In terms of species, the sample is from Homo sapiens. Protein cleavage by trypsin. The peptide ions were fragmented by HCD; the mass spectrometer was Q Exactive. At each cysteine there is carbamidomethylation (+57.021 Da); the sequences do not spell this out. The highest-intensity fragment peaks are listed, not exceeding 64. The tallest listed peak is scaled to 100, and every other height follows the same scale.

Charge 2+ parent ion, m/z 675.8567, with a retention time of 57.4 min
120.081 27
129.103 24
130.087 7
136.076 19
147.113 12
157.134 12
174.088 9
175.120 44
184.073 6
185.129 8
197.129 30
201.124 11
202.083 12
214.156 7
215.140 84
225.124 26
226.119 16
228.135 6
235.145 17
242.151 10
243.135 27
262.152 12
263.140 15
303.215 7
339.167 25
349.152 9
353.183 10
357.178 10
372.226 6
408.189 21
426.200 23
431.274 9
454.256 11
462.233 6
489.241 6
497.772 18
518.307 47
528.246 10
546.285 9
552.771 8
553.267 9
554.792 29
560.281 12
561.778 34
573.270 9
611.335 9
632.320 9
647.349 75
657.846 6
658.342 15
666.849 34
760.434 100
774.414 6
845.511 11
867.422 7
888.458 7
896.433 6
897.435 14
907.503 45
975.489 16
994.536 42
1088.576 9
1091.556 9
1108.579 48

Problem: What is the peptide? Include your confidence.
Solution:
1. ELNSFLESQKR (prob. 99%)

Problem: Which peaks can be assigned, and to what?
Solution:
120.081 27 imm F
129.103 24 none
130.087 7 none
136.076 19 none
147.113 12 none
157.134 12 none
174.088 9 internal NS-CO
175.120 44 y1
184.073 6 internal NS-H2O
185.129 8 none
197.129 30 none
201.124 11 none
202.083 12 internal NS
214.156 7 none
215.140 84 a2
225.124 26 b2-H2O
226.119 16 none
228.135 6 internal LN
235.145 17 none
242.151 10 none
243.135 27 b2
262.152 12 none
263.140 15 none
303.215 7 y2
339.167 25 b3-H2O
349.152 9 internal NSF
353.183 10 none
357.178 10 b3
372.226 6 none
408.189 21 none
426.200 23 b4-H2O
431.274 9 y3
454.256 11 y7 2+
462.233 6 none
489.241 6 none
497.772 18 y8 2+
518.307 47 y4
528.246 10 none
546.285 9 y9-NH3 2+
552.771 8 none
553.267 9 none
554.792 29 y9 2+
560.281 12 none
561.778 34 none
573.270 9 b5-H2O
611.335 9 y10 2+
632.320 9 none
647.349 75 y5
657.846 6 none
658.342 15 none
666.849 34 parent-H2O 2+
760.434 100 y6
774.414 6 none
845.511 11 none
867.422 7 none
888.458 7 none
896.433 6 none
897.435 14 none
907.503 45 y7
975.489 16 none
994.536 42 y8
1088.576 9 none
1091.556 9 y9-NH3
1108.579 48 y9

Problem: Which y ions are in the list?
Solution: y1, y2, y3, y4, y5, y6, y7, y8, y9 and y10.

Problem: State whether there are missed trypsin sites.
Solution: missed=1; after K10.

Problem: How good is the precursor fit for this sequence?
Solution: Computed m/z 675.8542, giving +3.6 ppm error.